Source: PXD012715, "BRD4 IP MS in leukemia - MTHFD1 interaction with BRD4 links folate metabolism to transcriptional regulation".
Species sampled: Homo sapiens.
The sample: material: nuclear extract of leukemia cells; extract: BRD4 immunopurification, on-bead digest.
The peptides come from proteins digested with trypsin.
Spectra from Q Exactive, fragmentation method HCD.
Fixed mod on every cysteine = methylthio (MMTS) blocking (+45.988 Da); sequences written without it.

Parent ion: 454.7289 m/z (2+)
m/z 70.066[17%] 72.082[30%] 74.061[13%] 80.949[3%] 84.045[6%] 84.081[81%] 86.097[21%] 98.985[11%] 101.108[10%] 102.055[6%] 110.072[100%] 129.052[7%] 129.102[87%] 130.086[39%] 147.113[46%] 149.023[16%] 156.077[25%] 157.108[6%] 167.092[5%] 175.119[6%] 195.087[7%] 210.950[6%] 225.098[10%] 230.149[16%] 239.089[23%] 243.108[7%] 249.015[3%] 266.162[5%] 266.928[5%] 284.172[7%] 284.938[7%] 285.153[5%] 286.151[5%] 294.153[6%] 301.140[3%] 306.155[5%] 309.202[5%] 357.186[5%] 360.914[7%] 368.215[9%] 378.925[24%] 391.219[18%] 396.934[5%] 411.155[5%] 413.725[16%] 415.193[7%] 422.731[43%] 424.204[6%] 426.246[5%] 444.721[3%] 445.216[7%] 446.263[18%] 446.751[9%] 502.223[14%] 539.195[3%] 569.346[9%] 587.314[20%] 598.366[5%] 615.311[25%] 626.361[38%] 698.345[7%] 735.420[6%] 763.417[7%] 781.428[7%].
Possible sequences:
1) ERESIM[Oxidation]K (good, 95%)
Formula: C36H65N11O14S | Intensity explained: 44% | Bonds covered: 5 of 6 | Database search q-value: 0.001 | From protein: Eukaryotic initiation factor 4A-III (EIF4A3, P38919) | Residues: 315-321 | Measured neutral mass: 907.443 Da | Stretches of unproven order: E1-R2
Interpreted peaks: 129.102 y1-H2O | 84.081 K-NH3 immonium | 147.113 y1 | 422.731 prec-CH4SO^2 | 130.086 y1-NH3 | 615.311 b5 | 86.097 L/I immonium | 587.314 a5 | 230.149 y2-CH4SO | 502.223 b4 | 101.108 K immonium | 698.345 b6-CH4SO | 415.193 b3 | 84.045 E-H2O immonium | 102.055 a1 | 294.153 y2 | 286.151 b2